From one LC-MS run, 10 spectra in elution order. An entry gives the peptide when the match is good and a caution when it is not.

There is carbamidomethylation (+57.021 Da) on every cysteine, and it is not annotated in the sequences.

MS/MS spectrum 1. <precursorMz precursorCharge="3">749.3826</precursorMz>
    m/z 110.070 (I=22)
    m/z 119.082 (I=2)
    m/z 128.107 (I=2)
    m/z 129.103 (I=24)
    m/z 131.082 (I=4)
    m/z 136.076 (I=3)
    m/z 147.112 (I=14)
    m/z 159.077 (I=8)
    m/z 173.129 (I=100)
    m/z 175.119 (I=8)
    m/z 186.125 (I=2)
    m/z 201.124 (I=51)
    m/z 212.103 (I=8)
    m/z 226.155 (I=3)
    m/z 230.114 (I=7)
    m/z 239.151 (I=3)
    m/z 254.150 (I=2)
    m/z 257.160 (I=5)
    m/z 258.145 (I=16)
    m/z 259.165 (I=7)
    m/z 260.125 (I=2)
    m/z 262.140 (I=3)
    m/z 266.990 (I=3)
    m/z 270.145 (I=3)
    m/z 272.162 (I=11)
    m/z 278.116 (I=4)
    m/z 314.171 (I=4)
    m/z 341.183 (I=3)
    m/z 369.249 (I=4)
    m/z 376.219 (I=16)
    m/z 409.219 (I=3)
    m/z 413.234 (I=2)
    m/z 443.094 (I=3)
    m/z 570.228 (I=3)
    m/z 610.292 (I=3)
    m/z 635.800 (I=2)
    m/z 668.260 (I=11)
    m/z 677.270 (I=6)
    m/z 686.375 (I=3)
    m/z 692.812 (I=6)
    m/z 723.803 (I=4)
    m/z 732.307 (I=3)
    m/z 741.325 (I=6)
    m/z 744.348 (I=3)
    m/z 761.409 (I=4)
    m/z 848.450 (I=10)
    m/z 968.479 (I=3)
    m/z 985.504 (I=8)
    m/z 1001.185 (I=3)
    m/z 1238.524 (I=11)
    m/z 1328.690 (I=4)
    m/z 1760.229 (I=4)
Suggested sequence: SLASATSDGKETLHSSNAITQK (0.90)
Peak assignments: {"H immonium": 110.070, "y1-H2O": 129.103, "internal AS-CO": 131.082, "y1": 147.112, "internal AS": 159.077, "a2": 173.129, "internal GK": 186.125, "b2": 201.124, "internal TQ-H2O": 212.103, "internal TQ": 230.114, "b3-H2O": 254.150, "y2-H2O": 257.160, "y2-NH3": 258.145, "internal SAT": 260.125, "b3": 272.162, "b4-H2O": 341.183, "y3": 376.219, "y7": 761.409, "y8": 848.450, "y9-NH3": 968.479, "y9": 985.504, "y12": 1328.690}

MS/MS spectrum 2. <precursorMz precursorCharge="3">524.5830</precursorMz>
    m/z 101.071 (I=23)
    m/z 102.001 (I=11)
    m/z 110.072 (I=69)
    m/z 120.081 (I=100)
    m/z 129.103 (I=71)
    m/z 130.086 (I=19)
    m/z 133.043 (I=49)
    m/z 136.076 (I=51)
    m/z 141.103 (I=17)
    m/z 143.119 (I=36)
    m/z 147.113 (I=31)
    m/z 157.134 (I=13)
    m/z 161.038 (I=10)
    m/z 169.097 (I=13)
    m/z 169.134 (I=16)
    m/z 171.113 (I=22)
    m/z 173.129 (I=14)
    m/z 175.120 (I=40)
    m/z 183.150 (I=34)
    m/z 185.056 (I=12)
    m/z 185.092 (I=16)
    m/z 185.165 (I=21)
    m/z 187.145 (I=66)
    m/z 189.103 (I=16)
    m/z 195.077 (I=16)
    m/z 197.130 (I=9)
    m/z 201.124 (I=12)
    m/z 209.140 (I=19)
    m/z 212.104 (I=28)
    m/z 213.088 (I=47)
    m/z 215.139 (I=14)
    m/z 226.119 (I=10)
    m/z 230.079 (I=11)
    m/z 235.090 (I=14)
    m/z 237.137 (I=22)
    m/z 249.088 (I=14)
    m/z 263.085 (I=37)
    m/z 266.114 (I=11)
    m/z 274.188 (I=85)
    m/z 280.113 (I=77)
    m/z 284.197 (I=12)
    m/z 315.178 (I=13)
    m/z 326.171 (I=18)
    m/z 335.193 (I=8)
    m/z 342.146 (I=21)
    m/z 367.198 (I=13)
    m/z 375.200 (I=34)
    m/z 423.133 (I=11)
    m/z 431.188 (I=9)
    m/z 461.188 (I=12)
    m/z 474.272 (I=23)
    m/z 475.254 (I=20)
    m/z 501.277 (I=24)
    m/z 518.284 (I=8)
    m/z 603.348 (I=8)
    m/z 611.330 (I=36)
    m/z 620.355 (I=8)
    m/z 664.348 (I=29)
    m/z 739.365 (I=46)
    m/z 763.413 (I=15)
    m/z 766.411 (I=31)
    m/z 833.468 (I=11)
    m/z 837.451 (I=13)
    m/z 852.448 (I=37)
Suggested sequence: CFDNPDIVHVNNK (0.99)
Peak assignments: {"H immonium": 110.072, "F immonium": 120.081, "y1-H2O": 129.103, "y1-NH3": 130.086, "a1": 133.043, "y1": 147.113, "a2": 280.113, "internal PDI": 326.171, "y3": 375.200, "b3": 423.133, "y4": 474.272, "y9^2": 518.284, "y5": 611.330}
Probably co-isolated: AVIVYPAGTR [z=2] - b2 171.113, y1 175.120, b3 284.197, y5 501.277, y6 664.348, y7 763.413

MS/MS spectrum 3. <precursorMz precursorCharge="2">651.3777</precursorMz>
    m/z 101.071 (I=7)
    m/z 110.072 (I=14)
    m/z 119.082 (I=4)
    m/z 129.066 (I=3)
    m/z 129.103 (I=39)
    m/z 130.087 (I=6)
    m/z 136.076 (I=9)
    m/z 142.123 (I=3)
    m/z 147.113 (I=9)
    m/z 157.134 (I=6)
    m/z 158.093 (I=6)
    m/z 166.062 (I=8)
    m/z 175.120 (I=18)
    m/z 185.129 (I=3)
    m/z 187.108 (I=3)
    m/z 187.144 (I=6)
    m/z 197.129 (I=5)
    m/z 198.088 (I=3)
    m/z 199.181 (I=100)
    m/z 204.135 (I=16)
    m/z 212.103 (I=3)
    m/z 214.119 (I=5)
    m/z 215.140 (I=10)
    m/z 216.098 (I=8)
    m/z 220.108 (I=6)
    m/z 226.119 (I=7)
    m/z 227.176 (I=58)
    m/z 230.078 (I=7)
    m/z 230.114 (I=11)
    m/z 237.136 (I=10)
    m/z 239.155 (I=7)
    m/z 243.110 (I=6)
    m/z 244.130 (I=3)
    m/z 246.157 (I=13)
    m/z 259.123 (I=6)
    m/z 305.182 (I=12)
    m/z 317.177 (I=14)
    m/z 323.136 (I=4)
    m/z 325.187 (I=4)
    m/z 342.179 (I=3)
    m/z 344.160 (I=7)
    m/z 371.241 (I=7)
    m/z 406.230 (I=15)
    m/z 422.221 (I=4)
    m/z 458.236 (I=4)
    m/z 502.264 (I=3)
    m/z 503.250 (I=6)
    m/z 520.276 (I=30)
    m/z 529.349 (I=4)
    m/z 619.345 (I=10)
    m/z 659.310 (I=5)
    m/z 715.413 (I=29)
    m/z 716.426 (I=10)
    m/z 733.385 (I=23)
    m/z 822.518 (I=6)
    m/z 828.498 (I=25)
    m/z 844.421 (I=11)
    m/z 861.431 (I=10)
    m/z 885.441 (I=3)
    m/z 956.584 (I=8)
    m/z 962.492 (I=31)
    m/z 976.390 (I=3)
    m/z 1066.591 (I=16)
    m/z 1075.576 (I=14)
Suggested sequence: LLLTQNVNTTGK (0.99)
Peak assignments: {"Q immonium": 101.071, "y1-H2O": 129.103, "y1-NH3": 130.087, "y1": 147.113, "y2-NH3": 187.108, "internal LT-CO": 187.144, "internal LT-H2O": 197.129, "internal NT-H2O": 198.088, "a2": 199.181, "y2": 204.135, "internal TQ-H2O": 212.103, "internal NV": 214.119, "internal LT": 215.140, "internal NT": 216.098, "b2": 227.176, "internal TQ": 230.114, "internal QN": 243.110, "y3": 305.182, "internal QNV": 342.179, "internal TQN": 344.160, "y4": 406.230, "y8-H2O^2": 422.221, "y5-H2O": 502.264, "y5-NH3": 503.250, "y5": 520.276, "y6": 619.345, "y7": 733.385, "y8-NH3": 844.421, "y9": 962.492, "y10": 1075.576}
Probably co-isolated: NDDKLGEQLLR [z=2] - y1 175.120, b2 230.078, y4 529.349, y6 715.413, y7 828.498, y8 956.584

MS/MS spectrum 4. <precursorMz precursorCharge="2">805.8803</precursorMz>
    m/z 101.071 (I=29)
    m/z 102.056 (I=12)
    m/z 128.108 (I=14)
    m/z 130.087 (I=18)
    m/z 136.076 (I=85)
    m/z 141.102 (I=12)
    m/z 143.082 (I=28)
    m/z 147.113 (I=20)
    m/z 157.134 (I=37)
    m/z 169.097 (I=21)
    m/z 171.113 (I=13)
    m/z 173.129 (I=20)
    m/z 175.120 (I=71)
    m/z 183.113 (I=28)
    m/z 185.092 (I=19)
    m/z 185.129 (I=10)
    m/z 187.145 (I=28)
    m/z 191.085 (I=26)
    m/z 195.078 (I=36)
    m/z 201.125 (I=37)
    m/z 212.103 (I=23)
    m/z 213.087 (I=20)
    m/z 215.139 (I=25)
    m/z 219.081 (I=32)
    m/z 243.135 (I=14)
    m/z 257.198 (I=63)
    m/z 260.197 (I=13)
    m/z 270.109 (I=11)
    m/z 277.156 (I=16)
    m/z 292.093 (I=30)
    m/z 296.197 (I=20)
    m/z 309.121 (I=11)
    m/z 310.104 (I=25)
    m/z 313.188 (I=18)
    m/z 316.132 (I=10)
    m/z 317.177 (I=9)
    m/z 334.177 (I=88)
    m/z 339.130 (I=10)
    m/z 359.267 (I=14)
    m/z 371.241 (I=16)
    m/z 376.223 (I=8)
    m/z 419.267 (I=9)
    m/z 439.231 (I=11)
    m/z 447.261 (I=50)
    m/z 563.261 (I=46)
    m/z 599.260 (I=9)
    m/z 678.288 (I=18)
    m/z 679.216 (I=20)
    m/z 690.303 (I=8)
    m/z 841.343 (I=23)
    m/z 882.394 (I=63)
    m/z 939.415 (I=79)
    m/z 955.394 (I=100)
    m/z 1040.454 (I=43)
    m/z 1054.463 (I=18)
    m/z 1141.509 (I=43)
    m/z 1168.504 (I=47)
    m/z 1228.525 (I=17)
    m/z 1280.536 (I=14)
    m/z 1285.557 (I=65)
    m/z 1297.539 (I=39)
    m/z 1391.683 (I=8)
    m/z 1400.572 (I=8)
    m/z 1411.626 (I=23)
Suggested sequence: VTIENVNYDECVR (0.99)
Peak assignments: {"E immonium": 102.056, "Y immonium": 136.076, "a2": 173.129, "y1": 175.120, "b2-H2O": 183.113, "b2": 201.125, "b3-H2O": 296.197, "y4": 563.261, "y5": 678.288, "y6": 841.343, "y7": 955.394, "y8": 1054.463, "y9": 1168.504, "y10-NH3": 1280.536, "y10": 1297.539}

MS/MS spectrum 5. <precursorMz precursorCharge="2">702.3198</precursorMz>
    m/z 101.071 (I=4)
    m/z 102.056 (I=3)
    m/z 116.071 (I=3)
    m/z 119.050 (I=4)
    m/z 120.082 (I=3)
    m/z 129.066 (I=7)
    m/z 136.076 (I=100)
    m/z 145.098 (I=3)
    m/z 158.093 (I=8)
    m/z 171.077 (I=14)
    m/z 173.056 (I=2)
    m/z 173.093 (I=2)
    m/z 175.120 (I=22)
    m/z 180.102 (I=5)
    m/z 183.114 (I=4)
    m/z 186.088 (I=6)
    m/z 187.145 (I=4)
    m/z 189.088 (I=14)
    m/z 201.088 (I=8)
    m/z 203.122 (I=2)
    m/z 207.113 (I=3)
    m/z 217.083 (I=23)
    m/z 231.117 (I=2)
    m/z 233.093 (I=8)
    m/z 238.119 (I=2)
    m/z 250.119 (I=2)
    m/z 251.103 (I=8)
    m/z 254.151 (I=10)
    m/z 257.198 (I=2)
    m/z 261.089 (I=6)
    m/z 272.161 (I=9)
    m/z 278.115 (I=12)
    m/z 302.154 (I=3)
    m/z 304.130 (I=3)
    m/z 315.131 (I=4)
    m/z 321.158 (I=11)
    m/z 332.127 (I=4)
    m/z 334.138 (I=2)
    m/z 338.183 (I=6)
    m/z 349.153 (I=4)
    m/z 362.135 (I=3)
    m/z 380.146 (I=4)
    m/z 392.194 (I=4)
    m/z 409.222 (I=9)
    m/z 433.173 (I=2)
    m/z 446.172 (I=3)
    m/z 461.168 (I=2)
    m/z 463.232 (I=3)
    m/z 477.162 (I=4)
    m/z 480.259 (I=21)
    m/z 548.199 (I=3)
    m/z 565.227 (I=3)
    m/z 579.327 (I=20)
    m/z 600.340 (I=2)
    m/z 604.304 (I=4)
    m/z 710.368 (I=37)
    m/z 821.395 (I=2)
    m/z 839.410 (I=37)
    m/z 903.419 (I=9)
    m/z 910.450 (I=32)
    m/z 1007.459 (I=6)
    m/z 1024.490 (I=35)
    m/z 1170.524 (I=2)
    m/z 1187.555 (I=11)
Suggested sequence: TDYNAEMVAAYR (0.99)
Peak assignments: {"E immonium": 102.056, "Y immonium": 136.076, "y1-NH3": 158.093, "internal AE-CO": 173.093, "y1": 175.120, "internal NA": 186.088, "a2": 189.088, "internal AE": 201.088, "internal MV-CO": 203.122, "b2": 217.083, "internal MV": 231.117, "internal YN-CO": 250.119, "internal EM": 261.089, "internal YN": 278.115, "internal MVA": 302.154, "internal NAE": 315.131, "y2-NH3": 321.158, "internal AEM": 332.127, "y2": 338.183, "internal YNA": 349.153, "b3-H2O": 362.135, "b3": 380.146, "y3-NH3": 392.194, "y3": 409.222, "internal NAEM": 446.172, "y4-NH3": 463.232, "b4-NH3": 477.162, "y4": 480.259, "b5-NH3": 548.199, "b5": 565.227, "y5": 579.327, "y6": 710.368, "y7-H2O": 821.395, "y7": 839.410, "y8": 910.450, "y9-NH3": 1007.459, "y9": 1024.490, "y10-NH3": 1170.524, "y10": 1187.555}

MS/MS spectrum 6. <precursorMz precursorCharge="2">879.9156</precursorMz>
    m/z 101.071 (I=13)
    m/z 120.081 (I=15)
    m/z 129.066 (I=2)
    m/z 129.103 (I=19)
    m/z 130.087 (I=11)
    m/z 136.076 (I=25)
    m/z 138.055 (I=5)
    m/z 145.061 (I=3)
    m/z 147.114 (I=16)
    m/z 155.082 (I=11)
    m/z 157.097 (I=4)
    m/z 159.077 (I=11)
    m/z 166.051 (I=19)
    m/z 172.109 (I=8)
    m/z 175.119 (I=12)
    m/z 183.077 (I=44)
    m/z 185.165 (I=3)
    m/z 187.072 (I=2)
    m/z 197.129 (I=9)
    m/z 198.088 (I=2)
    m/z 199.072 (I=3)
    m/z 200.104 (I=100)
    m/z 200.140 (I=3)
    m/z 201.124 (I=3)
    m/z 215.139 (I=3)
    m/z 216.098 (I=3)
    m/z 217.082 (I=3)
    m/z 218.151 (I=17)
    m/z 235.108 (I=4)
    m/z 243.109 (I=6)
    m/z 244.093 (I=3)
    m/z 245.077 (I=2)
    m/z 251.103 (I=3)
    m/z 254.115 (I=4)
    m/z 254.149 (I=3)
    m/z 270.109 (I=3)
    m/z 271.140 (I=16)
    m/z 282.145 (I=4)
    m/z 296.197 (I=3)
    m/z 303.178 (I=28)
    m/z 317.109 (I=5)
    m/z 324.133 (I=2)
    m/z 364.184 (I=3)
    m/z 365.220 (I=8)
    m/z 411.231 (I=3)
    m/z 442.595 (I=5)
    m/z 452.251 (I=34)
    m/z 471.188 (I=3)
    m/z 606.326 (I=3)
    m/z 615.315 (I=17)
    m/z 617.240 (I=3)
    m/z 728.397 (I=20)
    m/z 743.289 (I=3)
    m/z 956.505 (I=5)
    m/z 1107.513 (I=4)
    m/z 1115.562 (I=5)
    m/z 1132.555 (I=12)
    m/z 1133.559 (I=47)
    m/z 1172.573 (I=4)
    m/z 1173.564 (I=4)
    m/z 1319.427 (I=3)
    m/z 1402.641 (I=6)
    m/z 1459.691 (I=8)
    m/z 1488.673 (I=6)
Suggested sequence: AQASGGDTDEVLYSFAK (0.99)
Peak assignments: {"Q immonium": 101.071, "F immonium": 120.081, "y1-H2O": 129.103, "y1-NH3": 130.087, "Y immonium": 136.076, "internal SG": 145.061, "y1": 147.114, "internal AS": 159.077, "a2": 172.109, "b2-NH3": 183.077, "internal ASG-H2O": 198.088, "internal DT-H2O": 199.072, "b2": 200.104, "y2-H2O": 200.140, "y2-NH3": 201.124, "internal ASG": 216.098, "internal DT": 217.082, "y2": 218.151, "internal SF": 235.108, "internal DE": 245.077, "internal YS": 251.103, "b3-NH3": 254.115, "b3": 271.140, "internal SGGD": 317.109, "internal LYS": 364.184, "y3": 365.220, "y4": 452.251, "y5": 615.315, "y6": 728.397, "y8": 956.505, "y10": 1172.573, "y14": 1488.673}

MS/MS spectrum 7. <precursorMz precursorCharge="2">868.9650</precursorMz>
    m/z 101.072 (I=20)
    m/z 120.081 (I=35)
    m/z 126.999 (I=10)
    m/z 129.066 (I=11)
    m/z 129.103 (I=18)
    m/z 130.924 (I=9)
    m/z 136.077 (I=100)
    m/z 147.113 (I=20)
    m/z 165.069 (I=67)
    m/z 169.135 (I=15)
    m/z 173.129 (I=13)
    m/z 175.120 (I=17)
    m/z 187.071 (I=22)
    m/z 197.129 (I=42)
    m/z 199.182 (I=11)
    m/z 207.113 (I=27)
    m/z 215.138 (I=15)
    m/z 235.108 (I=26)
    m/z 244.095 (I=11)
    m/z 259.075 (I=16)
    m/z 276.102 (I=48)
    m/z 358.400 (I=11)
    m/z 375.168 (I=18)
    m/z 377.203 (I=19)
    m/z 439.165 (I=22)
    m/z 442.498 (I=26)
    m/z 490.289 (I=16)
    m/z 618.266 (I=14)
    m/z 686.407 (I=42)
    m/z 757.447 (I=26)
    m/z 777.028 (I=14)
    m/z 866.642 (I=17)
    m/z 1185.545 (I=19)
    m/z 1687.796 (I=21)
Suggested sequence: M(ox)QYTDVIIAPVLTEK (0.99)
Peak assignments: {"Q immonium": 101.072, "y1-H2O": 129.103, "Y immonium": 136.077, "y1": 147.113, "b2-NH3": 259.075, "b2": 276.102, "b3-CH4SO": 375.168, "y3": 377.203, "b3": 439.165, "y4": 490.289, "y6": 686.407, "y7": 757.447}

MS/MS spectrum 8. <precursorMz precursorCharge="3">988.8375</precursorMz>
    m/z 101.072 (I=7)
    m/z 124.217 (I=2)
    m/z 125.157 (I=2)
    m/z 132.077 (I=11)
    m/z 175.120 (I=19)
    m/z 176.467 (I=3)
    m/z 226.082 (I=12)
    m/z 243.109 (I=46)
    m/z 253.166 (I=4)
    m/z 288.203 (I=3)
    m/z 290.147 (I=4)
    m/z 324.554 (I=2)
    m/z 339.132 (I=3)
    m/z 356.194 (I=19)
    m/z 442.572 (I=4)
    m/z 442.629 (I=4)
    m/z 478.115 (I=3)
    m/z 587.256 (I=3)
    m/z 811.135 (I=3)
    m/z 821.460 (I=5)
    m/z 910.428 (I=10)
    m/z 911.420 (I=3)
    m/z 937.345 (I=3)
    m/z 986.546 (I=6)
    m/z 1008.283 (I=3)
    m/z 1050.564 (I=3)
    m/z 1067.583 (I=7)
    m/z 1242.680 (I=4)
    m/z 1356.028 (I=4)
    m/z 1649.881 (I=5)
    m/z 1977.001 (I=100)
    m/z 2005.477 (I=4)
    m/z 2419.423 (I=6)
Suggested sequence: NQILTQSGTAM(ox)LAQANQQTQSVM(ox)SLLR (0.60)
Peak assignments: {"Q immonium": 101.072, "y1": 175.120, "b2-NH3": 226.082, "b2": 243.109, "y2": 288.203, "b3": 356.194, "y7": 821.460, "y9": 1050.564, "y11-CH4SO": 1242.680}

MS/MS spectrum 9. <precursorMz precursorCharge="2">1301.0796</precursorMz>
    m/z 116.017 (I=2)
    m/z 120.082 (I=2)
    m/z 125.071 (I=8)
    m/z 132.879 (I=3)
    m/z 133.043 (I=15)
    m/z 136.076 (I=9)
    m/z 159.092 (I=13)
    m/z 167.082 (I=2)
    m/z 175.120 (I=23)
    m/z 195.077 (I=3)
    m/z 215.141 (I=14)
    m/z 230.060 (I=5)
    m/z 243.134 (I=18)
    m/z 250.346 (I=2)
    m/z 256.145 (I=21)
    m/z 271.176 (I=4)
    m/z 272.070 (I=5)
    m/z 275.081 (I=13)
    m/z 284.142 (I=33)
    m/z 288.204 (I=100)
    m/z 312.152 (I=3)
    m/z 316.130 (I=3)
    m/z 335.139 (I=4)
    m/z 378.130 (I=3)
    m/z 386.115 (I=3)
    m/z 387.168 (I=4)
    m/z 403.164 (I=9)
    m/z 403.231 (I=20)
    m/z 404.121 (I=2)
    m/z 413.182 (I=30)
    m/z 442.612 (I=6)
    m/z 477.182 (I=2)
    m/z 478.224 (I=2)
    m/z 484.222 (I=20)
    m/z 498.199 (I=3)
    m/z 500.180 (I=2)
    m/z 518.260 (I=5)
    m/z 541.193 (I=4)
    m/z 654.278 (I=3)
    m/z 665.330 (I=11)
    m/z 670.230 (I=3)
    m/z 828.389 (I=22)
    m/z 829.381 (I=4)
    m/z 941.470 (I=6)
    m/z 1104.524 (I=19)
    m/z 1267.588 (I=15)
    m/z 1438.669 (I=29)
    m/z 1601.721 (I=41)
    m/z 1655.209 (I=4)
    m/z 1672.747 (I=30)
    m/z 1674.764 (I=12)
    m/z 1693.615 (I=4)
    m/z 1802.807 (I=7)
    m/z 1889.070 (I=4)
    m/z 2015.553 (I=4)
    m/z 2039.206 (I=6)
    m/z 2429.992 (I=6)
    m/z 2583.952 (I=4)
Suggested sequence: IECNPWEAYGNYYIYFDDLR (0.99)
Peak assignments: {"F immonium": 120.082, "C(cam) immonium": 133.043, "Y immonium": 136.076, "W immonium": 159.092, "y1": 175.120, "a2": 215.141, "b2": 243.134, "internal PW-CO": 256.145, "y2-NH3": 271.176, "internal CN": 275.081, "internal PW": 284.142, "y2": 288.204, "internal WE": 316.130, "internal FDD": 378.130, "internal ECN-H2O": 386.115, "internal WEA": 387.168, "b3": 403.164, "y3": 403.231, "internal ECN": 404.121, "internal PWE": 413.182, "internal PWEA": 484.222, "internal YGNY": 498.199, "b4-NH3": 500.180, "y4": 518.260, "internal YFDD": 541.193, "y5": 665.330, "y6": 828.389, "y7": 941.470, "y8": 1104.524, "y9": 1267.588, "y11": 1438.669, "y12": 1601.721, "y13": 1672.747}

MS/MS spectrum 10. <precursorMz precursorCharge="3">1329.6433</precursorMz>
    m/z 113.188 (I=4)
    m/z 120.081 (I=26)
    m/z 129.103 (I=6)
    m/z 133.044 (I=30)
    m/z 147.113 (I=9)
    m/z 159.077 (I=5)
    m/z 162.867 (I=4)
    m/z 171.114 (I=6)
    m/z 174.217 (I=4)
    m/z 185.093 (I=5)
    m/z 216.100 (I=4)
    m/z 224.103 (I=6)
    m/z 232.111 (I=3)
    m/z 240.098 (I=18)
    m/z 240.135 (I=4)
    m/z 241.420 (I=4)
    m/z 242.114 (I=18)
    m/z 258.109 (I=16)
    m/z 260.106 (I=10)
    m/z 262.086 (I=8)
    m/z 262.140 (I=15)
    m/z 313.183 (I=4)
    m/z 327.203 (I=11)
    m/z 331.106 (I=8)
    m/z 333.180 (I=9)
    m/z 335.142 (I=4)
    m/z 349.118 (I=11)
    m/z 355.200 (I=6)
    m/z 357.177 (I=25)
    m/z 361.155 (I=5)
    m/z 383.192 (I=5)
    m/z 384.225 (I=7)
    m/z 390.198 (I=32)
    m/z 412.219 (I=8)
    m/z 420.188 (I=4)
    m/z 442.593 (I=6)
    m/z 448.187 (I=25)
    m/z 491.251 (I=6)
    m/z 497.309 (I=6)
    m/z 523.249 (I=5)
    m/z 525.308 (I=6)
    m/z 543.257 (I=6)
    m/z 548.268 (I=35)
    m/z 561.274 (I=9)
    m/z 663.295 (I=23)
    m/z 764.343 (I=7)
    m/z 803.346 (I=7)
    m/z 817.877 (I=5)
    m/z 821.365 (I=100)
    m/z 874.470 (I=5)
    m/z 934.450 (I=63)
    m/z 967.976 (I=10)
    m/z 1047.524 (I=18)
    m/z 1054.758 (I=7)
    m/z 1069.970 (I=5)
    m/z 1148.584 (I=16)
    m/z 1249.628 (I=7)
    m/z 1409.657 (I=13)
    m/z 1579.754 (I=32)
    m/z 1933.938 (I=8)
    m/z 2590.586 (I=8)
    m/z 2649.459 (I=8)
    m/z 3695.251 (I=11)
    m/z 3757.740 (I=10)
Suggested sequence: STCVLFGDGAGAALLENTFEPSGLGLCTTILGTDGTGADK (0.90)
Peak assignments: {"F immonium": 120.081, "y1-H2O": 129.103, "C(cam) immonium": 133.044, "y1": 147.113, "internal GT": 159.077, "internal GL": 171.114, "internal PS": 185.093, "internal NT": 216.100, "internal PSG-H2O": 224.103, "internal CV-CO": 232.111, "internal PSG": 242.114, "internal CV": 260.106, "internal TC": 262.086, "y2": 262.140, "b3-H2O": 331.106, "y3": 333.180, "b3": 349.118, "internal PSGL": 355.200, "internal LEN": 357.177, "internal TCV": 361.155, "y4": 390.198, "internal PSGLG": 412.219, "b4": 448.187, "y5": 491.251, "b5-H2O": 543.257, "y6": 548.268, "b5": 561.274, "y7": 663.295, "y8": 764.343, "y9-H2O": 803.346, "y9": 821.365, "y10": 934.450, "y11": 1047.524, "y12": 1148.584, "y13": 1249.628, "y14": 1409.657, "y16": 1579.754, "y20": 1933.938}

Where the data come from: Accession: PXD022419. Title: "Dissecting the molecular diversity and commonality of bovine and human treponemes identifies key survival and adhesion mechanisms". Sample details: organism: Treponema sp. T19; material: cell pellet. The proteins underwent trypsin digestion. Spectra were acquired on Q Exactive.